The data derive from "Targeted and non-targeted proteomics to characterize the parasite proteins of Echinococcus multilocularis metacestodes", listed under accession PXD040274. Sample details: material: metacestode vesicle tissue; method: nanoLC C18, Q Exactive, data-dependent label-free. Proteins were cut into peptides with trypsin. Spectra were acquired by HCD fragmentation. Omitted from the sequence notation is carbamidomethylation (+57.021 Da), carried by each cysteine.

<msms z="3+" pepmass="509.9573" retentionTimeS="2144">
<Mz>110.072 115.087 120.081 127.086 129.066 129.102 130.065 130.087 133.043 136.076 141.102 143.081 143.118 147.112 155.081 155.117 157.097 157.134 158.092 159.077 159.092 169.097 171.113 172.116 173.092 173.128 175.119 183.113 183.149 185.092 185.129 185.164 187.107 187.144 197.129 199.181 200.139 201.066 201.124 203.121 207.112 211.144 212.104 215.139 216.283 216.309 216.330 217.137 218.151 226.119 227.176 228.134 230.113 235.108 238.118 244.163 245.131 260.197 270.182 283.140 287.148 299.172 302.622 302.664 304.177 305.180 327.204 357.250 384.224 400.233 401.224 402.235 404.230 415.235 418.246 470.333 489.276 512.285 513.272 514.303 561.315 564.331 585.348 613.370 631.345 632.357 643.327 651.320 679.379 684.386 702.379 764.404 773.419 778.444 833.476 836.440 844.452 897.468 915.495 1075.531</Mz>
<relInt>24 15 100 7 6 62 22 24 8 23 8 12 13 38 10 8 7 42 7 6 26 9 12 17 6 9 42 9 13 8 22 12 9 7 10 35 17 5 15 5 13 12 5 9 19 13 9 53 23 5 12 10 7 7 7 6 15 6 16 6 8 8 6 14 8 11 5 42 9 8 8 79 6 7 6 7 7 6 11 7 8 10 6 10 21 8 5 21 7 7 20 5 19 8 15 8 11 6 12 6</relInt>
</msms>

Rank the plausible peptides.
MLLGVVAAAATQPSAK
Estimated probability: 99%
Could also be: none

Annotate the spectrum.
129.10  y1-H2O
130.09  y1-NH3
147.11  y1
200.14  y2-H2O
201.12  y2-NH3
217.14  a2
218.15  y2
245.13  b2
270.18  int. LGV
305.18  y3
327.20  int. GVVA
384.22  y4-H2O
402.24  y4
415.24  b4
512.29  y5-H2O
513.27  y5-NH3
514.30  b5
613.37  b6
631.35  y6
702.38  y7
773.42  y8
844.45  y9
897.47  y10-H2O
915.50  y10

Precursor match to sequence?
The mass error is +0.7 ppm, as the calculated m/z is 509.9570.